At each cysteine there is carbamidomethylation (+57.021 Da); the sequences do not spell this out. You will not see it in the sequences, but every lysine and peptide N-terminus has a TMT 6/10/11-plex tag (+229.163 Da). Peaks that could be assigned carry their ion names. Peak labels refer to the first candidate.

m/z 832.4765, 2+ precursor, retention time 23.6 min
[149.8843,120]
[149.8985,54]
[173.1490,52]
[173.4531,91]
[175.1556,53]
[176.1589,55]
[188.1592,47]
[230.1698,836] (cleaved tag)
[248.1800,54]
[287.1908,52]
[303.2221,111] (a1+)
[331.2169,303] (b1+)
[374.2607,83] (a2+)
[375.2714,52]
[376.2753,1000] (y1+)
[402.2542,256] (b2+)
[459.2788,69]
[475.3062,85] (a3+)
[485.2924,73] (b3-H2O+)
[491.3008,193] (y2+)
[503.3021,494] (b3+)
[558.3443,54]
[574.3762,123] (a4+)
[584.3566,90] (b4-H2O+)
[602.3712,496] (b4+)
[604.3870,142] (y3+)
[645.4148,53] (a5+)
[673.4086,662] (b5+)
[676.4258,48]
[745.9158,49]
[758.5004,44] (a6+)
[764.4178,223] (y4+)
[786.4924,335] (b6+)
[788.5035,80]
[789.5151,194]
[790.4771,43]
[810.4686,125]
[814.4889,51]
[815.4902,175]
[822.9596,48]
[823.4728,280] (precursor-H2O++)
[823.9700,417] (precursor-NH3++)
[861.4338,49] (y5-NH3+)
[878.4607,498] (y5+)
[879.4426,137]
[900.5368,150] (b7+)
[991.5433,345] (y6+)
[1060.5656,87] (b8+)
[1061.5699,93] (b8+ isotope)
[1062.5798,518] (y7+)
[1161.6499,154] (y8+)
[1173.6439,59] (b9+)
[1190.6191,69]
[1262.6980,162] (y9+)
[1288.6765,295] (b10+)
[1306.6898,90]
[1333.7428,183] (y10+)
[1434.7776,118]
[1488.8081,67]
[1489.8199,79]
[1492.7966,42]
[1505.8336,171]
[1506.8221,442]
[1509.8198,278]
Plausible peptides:
#1 TATVAINCLDK (0.99)
PTMs: only the fixed ones; Elemental formula: C66[13C]8H128N16[15N]2O22S; Calculated monoisotopic mass: 1662.9380 Da; Precursor mass error: +0.2 ppm; Matched intensity: 74%; Backbone bonds with an ion: 10 of 10; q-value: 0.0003; Precursor neutral mass: 1662.938 Da; Residues whose order the peaks leave open: none

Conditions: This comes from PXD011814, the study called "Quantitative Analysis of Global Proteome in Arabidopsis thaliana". The sample was obtained from Arabidopsis thaliana. Recorded for this sample: material: seedling. Digestion enzyme: trypsin. The mass spectrometer used was Q Exactive, with HCD as the fragmentation method.